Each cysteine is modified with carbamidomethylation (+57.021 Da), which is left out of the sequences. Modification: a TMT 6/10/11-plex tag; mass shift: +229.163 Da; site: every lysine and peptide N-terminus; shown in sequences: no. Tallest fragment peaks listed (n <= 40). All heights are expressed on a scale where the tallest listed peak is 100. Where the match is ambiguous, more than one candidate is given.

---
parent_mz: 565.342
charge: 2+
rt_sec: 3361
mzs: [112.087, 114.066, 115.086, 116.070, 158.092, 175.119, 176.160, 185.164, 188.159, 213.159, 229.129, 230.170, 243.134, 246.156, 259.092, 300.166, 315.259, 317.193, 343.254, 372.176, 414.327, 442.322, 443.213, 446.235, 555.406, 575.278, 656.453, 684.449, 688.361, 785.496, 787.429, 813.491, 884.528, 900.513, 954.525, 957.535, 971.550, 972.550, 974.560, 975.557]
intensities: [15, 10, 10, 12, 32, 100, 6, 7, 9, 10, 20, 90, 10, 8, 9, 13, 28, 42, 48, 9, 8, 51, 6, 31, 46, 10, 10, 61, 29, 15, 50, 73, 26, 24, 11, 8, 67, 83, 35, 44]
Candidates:
- LVLEEAAR, probability 0.99
PTMs: only the fixed ones | Formula: C47[13C]4H89N12[15N]O15 | Bonds covered: 7 of 7 | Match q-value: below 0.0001 | Organism: Drosophila melanogaster | Precursor neutral mass: 1128.669 Da | Order taken from the database: none
Assigned peaks: imm R-NH3 (112.087); y1-NH3 (158.092); y1 (175.119); int VL-CO (185.164); int VL (213.159); y2-NH3 (229.129); tag ion (230.170); int LE (243.134); y2 (246.156); int EE (259.092); y3-NH3 (300.166); a1 (315.259); y3 (317.193); b1 (343.254); int LEE (372.176); a2 (414.327); b2 (442.322); int LEEA (443.213); y4 (446.235); b3 (555.406); y5 (575.278); a4 (656.453); b4 (684.449); y6 (688.361); a5 (785.496); y7 (787.429); b5 (813.491); b6 (884.528)

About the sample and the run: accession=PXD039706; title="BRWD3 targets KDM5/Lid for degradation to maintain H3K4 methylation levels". This sample is of Drosophila melanogaster origin. Sample conditions: material: embryos; time: 18-24 h after egg laying; extract: anti-HA immunoprecipitation; mixed conditions: BRWD3-HA IP and Oregon-R control IP, 3 replicates each. For digestion, trypsin was used. Acquisition details: instrument Orbitrap Fusion, fragmentation HCD.